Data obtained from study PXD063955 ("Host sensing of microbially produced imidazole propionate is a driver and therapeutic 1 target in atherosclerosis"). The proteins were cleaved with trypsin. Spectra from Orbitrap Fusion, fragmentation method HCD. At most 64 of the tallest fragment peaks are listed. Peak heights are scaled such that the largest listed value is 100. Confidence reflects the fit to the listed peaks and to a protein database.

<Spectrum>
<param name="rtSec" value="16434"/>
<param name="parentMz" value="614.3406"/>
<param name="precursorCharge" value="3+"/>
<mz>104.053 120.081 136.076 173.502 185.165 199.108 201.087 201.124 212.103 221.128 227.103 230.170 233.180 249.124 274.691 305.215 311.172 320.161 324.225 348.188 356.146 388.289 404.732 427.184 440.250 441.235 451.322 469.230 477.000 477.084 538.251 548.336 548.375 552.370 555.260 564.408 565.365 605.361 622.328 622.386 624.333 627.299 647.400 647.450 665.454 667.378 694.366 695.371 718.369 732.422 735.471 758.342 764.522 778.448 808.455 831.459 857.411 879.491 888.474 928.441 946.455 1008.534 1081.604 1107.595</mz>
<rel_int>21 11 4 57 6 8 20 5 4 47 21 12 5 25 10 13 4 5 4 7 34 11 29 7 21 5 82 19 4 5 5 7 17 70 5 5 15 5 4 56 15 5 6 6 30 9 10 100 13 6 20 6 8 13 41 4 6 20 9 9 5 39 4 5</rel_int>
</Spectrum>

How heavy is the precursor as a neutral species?
It comes to 1840.000 Da, via (m/z − 1.00728) × 3.

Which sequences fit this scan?
TFAPEEISAMVLTK(+304.21), 99%

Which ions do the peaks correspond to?
451.322 is y1 +K(+304.21), 552.370 is y2 +T, 665.454 is y3 +L, 764.522 is y4 +V, 249.124 is b2 +TF, 320.161 is b3 +A, 946.455 is b9, 324.225 is y3-H2O²⁺, 857.411 is b8-H2O, 928.441 is b9-H2O, 221.128 is a2, 356.146 is internal PEE, 427.184 is internal APEE, 469.230 is internal PEEI, 627.299 is internal PEEISA, 104.053 is Imm-M, 120.081 is Imm-F, 305.215 is intact tag

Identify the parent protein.
Endoplasmic reticulum chaperone BiP (Hspa5, P20029), residues 140 to 153.

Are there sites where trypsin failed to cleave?
The peptide contains none.

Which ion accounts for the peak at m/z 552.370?
Peak at m/z 552.370, assigned y2: the last 2 residues (TK), charge 1+.

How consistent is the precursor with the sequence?
The calculated value is m/z 614.3398, and the resulting error is +1.2 ppm.